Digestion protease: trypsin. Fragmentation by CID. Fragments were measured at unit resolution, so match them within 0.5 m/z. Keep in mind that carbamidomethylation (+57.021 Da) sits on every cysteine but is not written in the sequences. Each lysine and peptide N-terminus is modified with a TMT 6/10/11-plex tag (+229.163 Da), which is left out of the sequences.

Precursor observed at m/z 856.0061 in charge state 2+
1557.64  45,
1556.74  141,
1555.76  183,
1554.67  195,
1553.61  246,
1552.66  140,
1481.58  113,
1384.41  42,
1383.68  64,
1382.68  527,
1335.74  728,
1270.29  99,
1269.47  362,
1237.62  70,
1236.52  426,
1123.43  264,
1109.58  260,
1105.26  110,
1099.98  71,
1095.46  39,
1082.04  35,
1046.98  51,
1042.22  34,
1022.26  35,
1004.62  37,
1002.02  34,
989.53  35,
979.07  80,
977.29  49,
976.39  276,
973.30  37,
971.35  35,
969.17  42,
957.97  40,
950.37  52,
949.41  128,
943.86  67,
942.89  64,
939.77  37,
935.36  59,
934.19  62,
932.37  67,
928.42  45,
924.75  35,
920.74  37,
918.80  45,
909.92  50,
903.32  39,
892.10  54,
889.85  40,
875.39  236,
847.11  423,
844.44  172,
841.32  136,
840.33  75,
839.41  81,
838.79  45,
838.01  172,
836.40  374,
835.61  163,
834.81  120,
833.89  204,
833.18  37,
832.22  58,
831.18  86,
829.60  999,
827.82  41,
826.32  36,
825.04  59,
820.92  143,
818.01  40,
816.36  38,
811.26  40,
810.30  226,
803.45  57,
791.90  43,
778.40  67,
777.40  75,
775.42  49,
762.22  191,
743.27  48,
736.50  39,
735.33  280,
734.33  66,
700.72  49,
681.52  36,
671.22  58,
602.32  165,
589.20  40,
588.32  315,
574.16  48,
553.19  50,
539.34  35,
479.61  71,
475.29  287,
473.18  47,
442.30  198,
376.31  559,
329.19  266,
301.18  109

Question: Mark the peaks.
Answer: a1 (301.18); b1 (329.19); y1 (376.31); b2 (442.30); y2 (475.29); a3 (574.16); y3 (588.32); y3 M+1 (589.20); b3 (602.32); a4 (734.33); y4 (735.33); y4 M+1 (736.50); b4 (762.22); y5 (836.40); precursor-H2O++ (847.11); b5 (875.39); y6 (949.41); y6 M+1 (950.37); b6 (976.39); b6 M+1 (977.29); a7 (1095.46); y7 (1109.58); b7 (1123.43); b8 (1236.52); b8 M+1 (1237.62); y8 (1269.47); y8 M+1 (1270.29); b9 (1335.74); y9 (1382.68); y9 M+1 (1383.68)

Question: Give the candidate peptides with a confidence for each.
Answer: VLCCLTFLVK
Probability correct: 0.99

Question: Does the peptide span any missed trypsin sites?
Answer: Missed cleavages: none.

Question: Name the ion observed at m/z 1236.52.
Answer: m/z 1236.52 is due to b8, that is, the first 8 residues (VLCCLTFL), charge 1+.